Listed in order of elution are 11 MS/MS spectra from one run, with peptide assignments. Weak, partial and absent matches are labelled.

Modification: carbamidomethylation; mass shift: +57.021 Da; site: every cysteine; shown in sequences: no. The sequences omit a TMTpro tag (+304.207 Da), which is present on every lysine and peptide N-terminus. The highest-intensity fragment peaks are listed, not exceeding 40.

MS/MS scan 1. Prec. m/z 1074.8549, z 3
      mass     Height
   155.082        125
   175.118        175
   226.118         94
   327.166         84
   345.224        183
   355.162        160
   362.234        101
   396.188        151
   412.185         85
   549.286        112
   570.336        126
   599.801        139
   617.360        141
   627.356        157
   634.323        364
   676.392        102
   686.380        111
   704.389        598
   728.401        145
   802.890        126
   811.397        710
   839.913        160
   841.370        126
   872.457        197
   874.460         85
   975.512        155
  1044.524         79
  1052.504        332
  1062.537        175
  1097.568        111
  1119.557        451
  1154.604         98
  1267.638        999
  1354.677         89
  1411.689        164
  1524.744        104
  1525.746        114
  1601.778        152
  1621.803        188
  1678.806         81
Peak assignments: 175.118 [y1 +R], 345.224 [y3 +GI], 570.336 [y5 +PQ], 627.356 [y6 +G], 728.401 [y7 +T], 872.457 [y9 +GS], 1097.568 [y11 +PQ], 549.286 [y11++], 1154.604 [y12 +G], 1267.638 [y13 +P(ox)], 634.323 [y13++], 1354.677 [y14 +S], 1411.689 [y15 +G], 1524.744 [y16 +P(ox)], 1621.803 [y17 +P], 811.397 [y17++], 1678.806 [y18 +G], 839.913 [y18++], 1052.504 [y23++], 362.234 [b1 +G], 617.360 [b4 +PTG], 704.389 [b5 +S], 874.460 [b7 +P(ox)G], 975.512 [b8 +T], 1062.537 [b9 +S], 1119.557 [b10 +G], 1601.778 [b16], 802.890 [y17-NH3++], 686.380 [b5-H2O], 1044.524 [b9-H2O], 676.392 [a5], 155.082 [int(GP)], 226.118 [int(PQ)], 355.162 [int(SGPP(ox))], 396.188 [int(P(ox)GPQ)], 1525.746 [y16 M+1]
Top candidate: GPTGSP(ox)GTSGPP(ox)GSAGPP(ox)GSP(ox)GPQGSTGPQGIR (confidence 70%)

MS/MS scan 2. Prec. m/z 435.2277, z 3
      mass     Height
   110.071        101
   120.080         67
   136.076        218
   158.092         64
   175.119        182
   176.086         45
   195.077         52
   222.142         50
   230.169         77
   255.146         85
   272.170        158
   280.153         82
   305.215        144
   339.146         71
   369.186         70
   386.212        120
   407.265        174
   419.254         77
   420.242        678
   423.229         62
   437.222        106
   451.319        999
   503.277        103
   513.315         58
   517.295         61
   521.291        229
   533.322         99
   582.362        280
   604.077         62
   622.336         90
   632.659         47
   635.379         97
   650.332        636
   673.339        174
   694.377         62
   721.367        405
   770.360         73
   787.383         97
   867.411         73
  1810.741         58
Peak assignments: 175.119 [y1 +R], 272.170 [y2 +P], 386.212 [y3 +N], 673.339 [y6 +GT(-h2o)F], 787.383 [y7 +N], 420.242 [b1 +D], 517.295 [b2 +P], 158.092 [y1-NH3], 255.146 [y2-NH3], 369.186 [y3-NH3], 770.360 [y7-NH3], 867.411 [y8-NH3], 120.080 [immonium F], 305.215 [cleaved tag]
Top candidate: DPNGT(-h2o)FNPR (confidence 85%)
Modified residues: dehydration on T5 | Formula: C51[13C]7H87N15[15N]2O17 | From protein: 1-phosphatidylinositol 4,5-bisphosphate phosphodiesterase delta-1 (PLCD1, P51178) | Species: Homo sapiens

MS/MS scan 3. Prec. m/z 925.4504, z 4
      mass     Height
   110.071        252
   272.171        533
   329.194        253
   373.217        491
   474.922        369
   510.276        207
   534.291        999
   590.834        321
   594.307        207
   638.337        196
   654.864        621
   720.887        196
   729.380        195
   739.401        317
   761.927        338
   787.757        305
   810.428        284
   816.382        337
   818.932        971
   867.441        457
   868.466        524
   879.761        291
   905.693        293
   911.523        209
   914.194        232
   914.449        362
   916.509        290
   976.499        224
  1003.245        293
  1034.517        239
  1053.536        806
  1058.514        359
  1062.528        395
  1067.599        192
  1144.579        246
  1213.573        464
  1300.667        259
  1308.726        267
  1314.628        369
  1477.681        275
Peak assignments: 272.171 [y2 +PR], 373.217 [y3 +T], 510.276 [y4 +H], 638.337 [y5 +Q], 867.441 [y7 +QT], 1053.536 [y9 +SV], 1213.573 [y10 +C], 1314.628 [y11 +T], 1477.681 [y12 +Y], 816.382 [y14++ +GP], 739.401 [b3 +RDY], 534.291 [b6++ +SLQ], 590.834 [b7++ +I], 1308.726 [b8 +Q], 654.864 [b8++], 818.932 [b11++ +NVD], 868.466 [b12++ +V], 976.499 [b14++ +TD], 1062.528 [b16++ +DG], 110.071 [immonium H]
Top candidate: RDYSLQIQNVDVTDDGPYTCSVQTQHTPR via the M+1 peak (confidence 99%)
Modified residues: only the fixed ones | Formula: C150[13C]7H246N44[15N]2O55S | From protein: Neuronal growth regulator 1 (NEGR1, Q7Z3B1) | Species: Homo sapiens

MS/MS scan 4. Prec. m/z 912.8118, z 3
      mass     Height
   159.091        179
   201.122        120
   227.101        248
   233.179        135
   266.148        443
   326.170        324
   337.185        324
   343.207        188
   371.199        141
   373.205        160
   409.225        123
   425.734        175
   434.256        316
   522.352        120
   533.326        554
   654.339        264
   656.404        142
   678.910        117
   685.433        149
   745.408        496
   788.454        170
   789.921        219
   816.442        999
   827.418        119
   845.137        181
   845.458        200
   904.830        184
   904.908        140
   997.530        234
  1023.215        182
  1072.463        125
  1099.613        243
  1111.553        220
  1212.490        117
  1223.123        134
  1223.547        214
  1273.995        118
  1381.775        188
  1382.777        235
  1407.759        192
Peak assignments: 343.207 [y3 +PAR], 656.404 [y6 +LLS], 1099.613 [y10], 434.256 [b1 +E], 533.326 [b2 +V], 745.408 [b4 +PD], 816.442 [b5 +A], 1407.759 [y13-NH3], 266.148 [int(APP)], 326.170 [int(PEV)], 337.185 [int(APPA)]
Top candidate: EVPDAPPAACPEVSQ(deam)ARLLSPAR (confidence 20%); EVPDAPPAACPEVSQAR(cit)LLSPAR (confidence 15%)
Localization is not certain.

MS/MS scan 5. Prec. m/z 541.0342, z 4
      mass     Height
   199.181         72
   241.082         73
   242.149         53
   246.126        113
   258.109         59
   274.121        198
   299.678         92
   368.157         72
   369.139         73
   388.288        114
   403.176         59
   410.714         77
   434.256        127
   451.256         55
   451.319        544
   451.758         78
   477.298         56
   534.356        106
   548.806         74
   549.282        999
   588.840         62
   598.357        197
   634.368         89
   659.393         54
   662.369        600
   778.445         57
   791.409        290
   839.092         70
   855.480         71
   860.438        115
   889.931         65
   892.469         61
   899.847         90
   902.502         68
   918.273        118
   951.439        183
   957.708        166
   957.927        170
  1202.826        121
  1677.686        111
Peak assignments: 451.319 [y1 +K], 598.357 [y2 +M(ox)], 299.678 [y2++], 548.806 [y6++], 434.256 [b1 +E], 549.282 [b2 +D], 662.369 [b3 +L], 791.409 [b4 +E], 951.439 [b5 +C], 534.356 [y2-CH4SO], 634.368 [a3], 242.149 [int(IQ)], 246.126 [int(CL-CO)], 258.109 [int(QE)], 274.121 [int(CL)]
Top candidate: EDLECLIQEQM(ox)K via the M+1 peak (confidence 99%)
Modified residues: oxidation on M11 | Formula: C79[13C]14H156N18[15N]4O31S2 | From protein: Gamma-adducin (ADD3, Q9UEY8) | Species: Homo sapiens

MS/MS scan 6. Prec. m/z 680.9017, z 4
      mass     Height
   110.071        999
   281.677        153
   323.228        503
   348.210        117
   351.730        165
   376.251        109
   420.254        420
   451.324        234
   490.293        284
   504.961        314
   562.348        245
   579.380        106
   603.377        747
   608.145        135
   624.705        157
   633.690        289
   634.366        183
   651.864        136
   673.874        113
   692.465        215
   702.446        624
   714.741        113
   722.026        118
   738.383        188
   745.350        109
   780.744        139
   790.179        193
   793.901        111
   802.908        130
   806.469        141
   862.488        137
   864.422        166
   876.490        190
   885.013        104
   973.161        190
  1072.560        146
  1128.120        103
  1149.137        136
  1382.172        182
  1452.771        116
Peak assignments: 376.251 [b1 +A], 490.293 [b2 +N], 603.377 [b3 +I], 702.446 [b4 +V], 420.254 [b5++ +H], 110.071 [immonium H]
Top candidate: ANIVHGLSVLEICLIIAM(ox)K via the M+2 peak (confidence 70%)

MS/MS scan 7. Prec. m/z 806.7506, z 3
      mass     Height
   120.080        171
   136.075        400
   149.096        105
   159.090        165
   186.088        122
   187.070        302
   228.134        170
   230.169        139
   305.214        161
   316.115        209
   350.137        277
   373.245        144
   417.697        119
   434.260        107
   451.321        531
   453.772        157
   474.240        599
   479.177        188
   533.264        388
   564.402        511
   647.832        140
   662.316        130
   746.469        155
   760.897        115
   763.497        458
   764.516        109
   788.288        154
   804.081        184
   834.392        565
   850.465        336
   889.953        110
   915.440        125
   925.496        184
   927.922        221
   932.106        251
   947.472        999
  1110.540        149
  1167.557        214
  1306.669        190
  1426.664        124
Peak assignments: 451.321 [y1 +K], 564.402 [y2 +L], 763.497 [y4 +QA], 434.260 [b1 +E], 834.392 [b6], 947.472 [b7 +L], 1110.540 [b8 +Y], 1167.557 [b9 +G], 746.469 [y4-NH3], 187.070 [int(GE)], 228.134 [int(NL)], 316.115 [int(GEE)], 350.137 [int(YGE)], 479.177 [int(YGEE)], 136.075 [immonium Y], 305.214 [cleaved tag]
Top candidate: EGGGN(deam)NLYGEEMVQALK (confidence 50%); EGGGNN(deam)LYGEEMVQALK (confidence 45%)
Localization is not certain.
From protein: Glutathione synthetase (GSS, P48637) | Species: Homo sapiens

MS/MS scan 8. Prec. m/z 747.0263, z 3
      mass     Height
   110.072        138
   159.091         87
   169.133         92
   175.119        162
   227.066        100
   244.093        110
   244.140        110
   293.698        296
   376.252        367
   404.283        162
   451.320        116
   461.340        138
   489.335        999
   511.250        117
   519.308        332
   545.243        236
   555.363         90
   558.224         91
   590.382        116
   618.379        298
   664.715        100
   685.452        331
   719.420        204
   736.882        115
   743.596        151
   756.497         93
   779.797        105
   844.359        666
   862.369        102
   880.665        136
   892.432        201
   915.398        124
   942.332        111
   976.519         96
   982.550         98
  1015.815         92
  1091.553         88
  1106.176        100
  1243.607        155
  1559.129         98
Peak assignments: 175.119 [y1 +R], 942.332 [y7], 376.252 [b1 +A], 489.335 [b2 +I], 685.452 [b4 +PV], 756.497 [b5 +A], 244.140 [y2-H3PO4], 545.243 [y4-H3PO4], 844.359 [y7-H3PO4], 915.398 [y8-H3PO4], 982.550 [b7-NH3], 461.340 [a2], 244.093 [int(QD)], 511.250 [int(PVAQD)], 159.091 [immonium W]
Top candidate: AIPVAQDLNAPSDWDS(ph)R (confidence 98%)
Modified residues: phosphorylation on S16 | Formula: C88[13C]7H149N24[15N]2O34P | From protein: Osteopontin (SPP1, P10451) | Species: Homo sapiens

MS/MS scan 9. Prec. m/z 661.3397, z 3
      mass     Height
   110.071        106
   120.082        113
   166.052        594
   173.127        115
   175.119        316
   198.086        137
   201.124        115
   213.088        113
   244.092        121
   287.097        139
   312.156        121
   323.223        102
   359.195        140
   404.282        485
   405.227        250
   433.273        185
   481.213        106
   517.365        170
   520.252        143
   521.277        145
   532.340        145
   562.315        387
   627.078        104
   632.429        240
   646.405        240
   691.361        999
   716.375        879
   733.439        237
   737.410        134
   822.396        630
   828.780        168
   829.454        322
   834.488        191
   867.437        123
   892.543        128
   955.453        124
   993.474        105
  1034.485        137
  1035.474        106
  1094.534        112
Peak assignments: 166.052 [y1 +M(ox)], 404.282 [b1 +V], 517.365 [b2 +I], 646.405 [b3 +E], 733.439 [b4 +S], 834.488 [b5 +T], 201.124 [y2-CH4SO], 287.097 [int(GND)]
Top candidate: VIESTQDLGNDLAGVM(ox) (confidence 80%)

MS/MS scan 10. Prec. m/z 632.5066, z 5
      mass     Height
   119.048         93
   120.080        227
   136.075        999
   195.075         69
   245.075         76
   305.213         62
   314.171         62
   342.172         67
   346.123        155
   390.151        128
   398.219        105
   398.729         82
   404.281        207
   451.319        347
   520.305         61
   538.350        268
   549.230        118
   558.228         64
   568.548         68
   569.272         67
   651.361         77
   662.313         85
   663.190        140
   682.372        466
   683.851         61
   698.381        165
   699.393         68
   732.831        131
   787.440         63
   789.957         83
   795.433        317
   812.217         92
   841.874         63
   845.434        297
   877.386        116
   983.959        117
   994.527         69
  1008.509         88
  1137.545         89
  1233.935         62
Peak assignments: 451.319 [y1 +K], 538.350 [y2 +S], 698.381 [y3 +C], 795.433 [y4 +P], 398.219 [y4++], 404.281 [b1 +V], 682.372 [b3 +YD], 845.434 [b4 +Y], 1137.545 [b6 +YE], 245.075 [int(DE)], 314.171 [int(IAE)], 346.123 [int(ETD)], 120.080 [immonium F], 136.075 [immonium Y], 305.213 [cleaved tag]
Top candidate: VYDYYETDEFAIAEYNAPCSK via the M+2 peak (confidence 90%)
Modified residues: only the fixed ones | Formula: C131[13C]14H208N26[15N]4O46S | From protein: Alpha-2-macroglobulin (A2M, P01023) | Species: Homo sapiens

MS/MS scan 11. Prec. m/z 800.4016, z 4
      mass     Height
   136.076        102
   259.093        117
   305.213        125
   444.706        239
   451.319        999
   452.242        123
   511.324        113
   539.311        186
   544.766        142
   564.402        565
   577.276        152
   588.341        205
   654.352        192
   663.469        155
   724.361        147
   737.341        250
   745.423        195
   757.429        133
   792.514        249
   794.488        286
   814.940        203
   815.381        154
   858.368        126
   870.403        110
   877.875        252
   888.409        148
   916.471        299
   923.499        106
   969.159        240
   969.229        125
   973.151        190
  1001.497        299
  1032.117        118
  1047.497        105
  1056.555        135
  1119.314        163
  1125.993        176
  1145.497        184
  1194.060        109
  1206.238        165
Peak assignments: 451.319 [y1 +K], 564.402 [y2 +L], 663.469 [y3 +V], 792.514 [y4 +E], 539.311 [b2 +SF], 654.352 [b3 +D], 888.409 [b5 +SM(ox)], 1001.497 [b6 +I], 870.403 [b5-H2O], 511.324 [a2], 305.213 [cleaved tag]
Top candidate: SFDSM(ox)ISTNCTEELENAGVEVLK via the M+1 peak (confidence 90%)
Modified residues: oxidation on M5 | Formula: C123[13C]14H223N29[15N]4O49S2 | From protein: Glutathione reductase, mitochondrial (GSR, P00390) | Species: Homo sapiens

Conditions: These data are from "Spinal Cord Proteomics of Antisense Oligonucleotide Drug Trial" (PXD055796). This one is from Homo sapiens. Experimental condition: run type: fraction series; material: spinal cord tissue; extract: high-pH reversed-phase peptide fraction; fraction: 58. Digestion enzyme: trypsin. Acquisition: HCD on Orbitrap Astral.